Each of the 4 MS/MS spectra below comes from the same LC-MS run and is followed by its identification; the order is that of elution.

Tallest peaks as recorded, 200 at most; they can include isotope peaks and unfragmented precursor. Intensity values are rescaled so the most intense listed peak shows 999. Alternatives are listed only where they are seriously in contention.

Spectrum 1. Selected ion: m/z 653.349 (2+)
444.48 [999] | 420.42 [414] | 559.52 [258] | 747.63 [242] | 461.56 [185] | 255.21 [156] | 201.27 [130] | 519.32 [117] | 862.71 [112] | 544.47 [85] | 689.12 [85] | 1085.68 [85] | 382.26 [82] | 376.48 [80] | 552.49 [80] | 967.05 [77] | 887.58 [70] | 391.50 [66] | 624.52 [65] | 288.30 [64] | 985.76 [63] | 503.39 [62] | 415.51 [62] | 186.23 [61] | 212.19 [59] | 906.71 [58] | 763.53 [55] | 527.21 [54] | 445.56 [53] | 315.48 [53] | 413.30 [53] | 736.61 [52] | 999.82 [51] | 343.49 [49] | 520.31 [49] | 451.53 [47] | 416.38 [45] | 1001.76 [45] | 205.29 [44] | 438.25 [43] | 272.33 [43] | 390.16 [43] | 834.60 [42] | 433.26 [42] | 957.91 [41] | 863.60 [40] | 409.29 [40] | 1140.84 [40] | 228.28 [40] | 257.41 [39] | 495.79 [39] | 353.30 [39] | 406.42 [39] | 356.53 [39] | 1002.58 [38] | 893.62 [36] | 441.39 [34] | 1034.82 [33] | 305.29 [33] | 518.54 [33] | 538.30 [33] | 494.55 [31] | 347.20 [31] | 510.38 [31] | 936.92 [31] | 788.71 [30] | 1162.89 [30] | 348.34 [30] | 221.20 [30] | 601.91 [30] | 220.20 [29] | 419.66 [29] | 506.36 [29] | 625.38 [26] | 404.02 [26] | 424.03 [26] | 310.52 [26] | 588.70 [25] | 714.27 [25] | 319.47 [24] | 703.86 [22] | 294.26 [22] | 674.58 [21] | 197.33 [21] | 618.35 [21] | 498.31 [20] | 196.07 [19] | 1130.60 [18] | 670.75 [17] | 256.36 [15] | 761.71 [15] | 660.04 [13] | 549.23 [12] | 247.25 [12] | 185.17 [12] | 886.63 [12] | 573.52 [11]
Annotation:
ion	m/z
y_2	272.33
y_3	343.49
y_4	444.48
y_5	559.52
y_6	674.58
b_1	420.42
b_2	519.32
b_4	747.63
b_5	862.71
b_7	1034.82
a_5	834.60
y_4 13C	445.56
b_2 13C	520.31
b_5 13C	863.60
Peptide: [+304.2054]-DVLN[+0.9840]DTAPR
Confidence: fairly confident, 95%

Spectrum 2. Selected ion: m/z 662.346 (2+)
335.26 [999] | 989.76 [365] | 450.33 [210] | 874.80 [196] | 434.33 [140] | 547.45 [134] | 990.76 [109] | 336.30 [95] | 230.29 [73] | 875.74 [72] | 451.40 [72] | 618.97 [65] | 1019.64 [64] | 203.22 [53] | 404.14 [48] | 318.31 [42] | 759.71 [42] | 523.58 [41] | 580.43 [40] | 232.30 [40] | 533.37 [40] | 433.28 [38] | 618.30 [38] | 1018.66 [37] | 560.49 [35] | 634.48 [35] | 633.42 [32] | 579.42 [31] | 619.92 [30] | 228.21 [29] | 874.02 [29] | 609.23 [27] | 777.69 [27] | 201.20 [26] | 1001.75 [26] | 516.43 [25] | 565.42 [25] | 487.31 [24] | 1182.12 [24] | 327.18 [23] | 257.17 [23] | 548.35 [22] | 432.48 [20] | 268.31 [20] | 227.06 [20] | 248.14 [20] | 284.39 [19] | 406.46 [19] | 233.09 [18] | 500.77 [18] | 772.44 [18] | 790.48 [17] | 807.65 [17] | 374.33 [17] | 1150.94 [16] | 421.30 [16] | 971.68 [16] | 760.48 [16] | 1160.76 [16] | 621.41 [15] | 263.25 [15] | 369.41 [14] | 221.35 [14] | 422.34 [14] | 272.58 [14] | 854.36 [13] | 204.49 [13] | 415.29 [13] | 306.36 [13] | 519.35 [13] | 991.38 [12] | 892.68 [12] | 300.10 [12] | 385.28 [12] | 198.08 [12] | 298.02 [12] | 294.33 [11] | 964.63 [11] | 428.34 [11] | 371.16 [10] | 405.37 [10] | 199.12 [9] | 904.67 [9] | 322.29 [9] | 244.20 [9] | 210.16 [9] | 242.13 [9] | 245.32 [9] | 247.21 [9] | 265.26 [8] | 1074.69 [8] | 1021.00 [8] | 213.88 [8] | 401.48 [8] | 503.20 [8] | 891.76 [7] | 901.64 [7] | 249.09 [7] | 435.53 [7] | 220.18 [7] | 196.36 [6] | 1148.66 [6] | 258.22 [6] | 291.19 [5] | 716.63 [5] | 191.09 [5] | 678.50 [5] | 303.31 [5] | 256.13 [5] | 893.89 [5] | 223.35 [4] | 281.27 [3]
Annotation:
ion	m/z
y_2	335.26
y_3	450.33
y_4	565.42
b_1	434.33
b_2	547.45
b_4	759.71
b_5	874.80
b_6	989.76
y_2-17	318.31
y_3-17	433.28
b_1 13C	435.53
y_3 13C	451.40
b_5 13C	875.74
b_6 13C	990.76
Peptide: [+304.2054]-ELVLDN[+0.9840]C[+57.0215]R
Confidence: fairly confident, 95%

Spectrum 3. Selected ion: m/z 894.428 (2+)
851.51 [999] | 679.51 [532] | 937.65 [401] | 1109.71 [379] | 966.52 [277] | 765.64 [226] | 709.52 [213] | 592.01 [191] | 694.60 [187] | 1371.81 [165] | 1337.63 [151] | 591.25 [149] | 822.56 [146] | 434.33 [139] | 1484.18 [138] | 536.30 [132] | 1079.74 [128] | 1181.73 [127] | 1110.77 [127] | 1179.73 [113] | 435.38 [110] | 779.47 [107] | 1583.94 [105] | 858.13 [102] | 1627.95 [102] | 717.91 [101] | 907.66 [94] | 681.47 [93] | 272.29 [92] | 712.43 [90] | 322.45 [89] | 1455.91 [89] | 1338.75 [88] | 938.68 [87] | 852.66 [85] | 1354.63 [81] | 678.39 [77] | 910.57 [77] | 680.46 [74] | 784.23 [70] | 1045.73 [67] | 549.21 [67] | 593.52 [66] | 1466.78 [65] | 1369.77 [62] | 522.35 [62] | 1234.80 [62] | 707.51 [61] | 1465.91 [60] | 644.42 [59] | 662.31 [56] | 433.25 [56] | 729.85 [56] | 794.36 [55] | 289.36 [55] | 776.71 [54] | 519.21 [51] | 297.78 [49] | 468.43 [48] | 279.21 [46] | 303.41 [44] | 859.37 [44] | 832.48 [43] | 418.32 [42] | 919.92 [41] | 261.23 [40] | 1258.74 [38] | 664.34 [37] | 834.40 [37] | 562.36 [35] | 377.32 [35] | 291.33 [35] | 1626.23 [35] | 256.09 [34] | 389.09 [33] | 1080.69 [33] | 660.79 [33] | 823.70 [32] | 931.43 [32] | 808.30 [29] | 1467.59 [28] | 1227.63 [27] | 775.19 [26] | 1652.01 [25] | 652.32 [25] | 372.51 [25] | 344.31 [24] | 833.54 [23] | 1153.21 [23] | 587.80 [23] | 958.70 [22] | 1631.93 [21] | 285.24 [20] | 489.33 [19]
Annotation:
ion	m/z
y_2	289.36
y_5	679.51
y_7	851.51
y_8	966.52
y_9	1079.74
y_11	1354.63
b_1	434.33
b_2	562.36
b_3	709.52
b_4	822.56
b_5	937.65
b_7	1109.71
y_2-17	272.29
y_7-17	834.40
y_11-17	1337.63
a_3	681.47
y_5 13C	680.46
b_4 13C	823.70
y_7 13C	852.66
b_5 13C	938.68
y_9 13C	1080.69
b_7 13C	1110.77
y_11-17 13C	1338.75
Peptide: [+304.2054]-EQFLDGDAW[+31.9898]TNR
Confidence: fairly confident, 85%

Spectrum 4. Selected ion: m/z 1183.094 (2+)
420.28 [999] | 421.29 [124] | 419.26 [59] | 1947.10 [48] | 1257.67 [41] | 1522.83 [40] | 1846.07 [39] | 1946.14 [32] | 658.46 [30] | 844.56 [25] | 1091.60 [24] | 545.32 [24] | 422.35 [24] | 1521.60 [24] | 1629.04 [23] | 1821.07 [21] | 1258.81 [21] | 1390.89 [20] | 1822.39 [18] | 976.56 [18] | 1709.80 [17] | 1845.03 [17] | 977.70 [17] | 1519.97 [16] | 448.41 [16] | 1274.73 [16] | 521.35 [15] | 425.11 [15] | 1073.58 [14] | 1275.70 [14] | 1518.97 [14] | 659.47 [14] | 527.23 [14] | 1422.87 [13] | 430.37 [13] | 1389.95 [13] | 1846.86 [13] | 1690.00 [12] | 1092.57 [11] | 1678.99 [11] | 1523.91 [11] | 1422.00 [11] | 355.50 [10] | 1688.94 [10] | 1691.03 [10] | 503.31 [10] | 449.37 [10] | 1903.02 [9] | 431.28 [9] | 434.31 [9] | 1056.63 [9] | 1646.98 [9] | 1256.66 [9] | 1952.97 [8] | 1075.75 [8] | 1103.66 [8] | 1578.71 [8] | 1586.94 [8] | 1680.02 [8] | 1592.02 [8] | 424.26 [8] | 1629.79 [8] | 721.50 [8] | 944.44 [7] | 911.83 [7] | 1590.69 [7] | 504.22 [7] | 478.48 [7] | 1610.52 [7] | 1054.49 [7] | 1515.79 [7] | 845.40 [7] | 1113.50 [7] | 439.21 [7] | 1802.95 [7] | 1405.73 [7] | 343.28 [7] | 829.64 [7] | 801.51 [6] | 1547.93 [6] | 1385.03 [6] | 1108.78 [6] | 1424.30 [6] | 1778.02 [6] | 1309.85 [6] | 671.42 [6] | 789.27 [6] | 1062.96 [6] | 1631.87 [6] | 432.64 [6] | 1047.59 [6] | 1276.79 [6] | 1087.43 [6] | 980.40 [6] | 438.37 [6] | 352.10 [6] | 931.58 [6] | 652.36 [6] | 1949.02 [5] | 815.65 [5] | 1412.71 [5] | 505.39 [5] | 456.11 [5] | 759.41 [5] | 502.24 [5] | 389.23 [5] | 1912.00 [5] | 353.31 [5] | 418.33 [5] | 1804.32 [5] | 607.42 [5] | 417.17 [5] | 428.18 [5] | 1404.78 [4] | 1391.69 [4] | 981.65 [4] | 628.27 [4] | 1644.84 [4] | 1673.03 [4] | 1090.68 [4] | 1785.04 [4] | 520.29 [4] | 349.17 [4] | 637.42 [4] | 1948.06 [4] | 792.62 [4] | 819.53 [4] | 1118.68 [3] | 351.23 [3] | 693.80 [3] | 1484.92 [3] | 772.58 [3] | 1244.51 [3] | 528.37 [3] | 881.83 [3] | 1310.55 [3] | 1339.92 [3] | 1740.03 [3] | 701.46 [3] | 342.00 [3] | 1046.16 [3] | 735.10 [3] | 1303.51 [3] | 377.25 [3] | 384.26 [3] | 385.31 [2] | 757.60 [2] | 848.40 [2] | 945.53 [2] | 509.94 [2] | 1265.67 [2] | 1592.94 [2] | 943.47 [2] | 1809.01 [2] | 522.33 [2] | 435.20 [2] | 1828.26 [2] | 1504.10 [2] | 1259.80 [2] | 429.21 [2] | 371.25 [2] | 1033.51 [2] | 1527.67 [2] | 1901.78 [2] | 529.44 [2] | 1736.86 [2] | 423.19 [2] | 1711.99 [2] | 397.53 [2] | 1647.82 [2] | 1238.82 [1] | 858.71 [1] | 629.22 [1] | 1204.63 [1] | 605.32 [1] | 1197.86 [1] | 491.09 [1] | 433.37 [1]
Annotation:
ion	m/z
y_5	545.32
y_6	658.46
y_8	844.56
y_17	1946.14
b_1	420.28
b_7	1091.60
b_10	1521.60
b_13	1821.07
y_11-17	1257.67
y_14-18	1629.04
b_1 13C	421.29
y_6 13C	659.47
y_8 13C	845.40
b_7 13C	1092.57
y_11-17 13C	1258.81
Peptide: [+304.2054]-DTPTQEDW[+31.9898]LVSVLPEGSR
Confidence: fairly confident, 85%

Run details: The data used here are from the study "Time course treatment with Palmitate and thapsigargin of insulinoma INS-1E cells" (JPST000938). Species sampled: Rattus rattus. Sample details: material: INS-1E insulinoma cells; strain: INS-1E. Proteolysis: trypsin. For these measurements the instrument was LTQ Orbitrap Velos and fragmentation was done by CID. The fragment scans are low resolution (about ±0.5 m/z).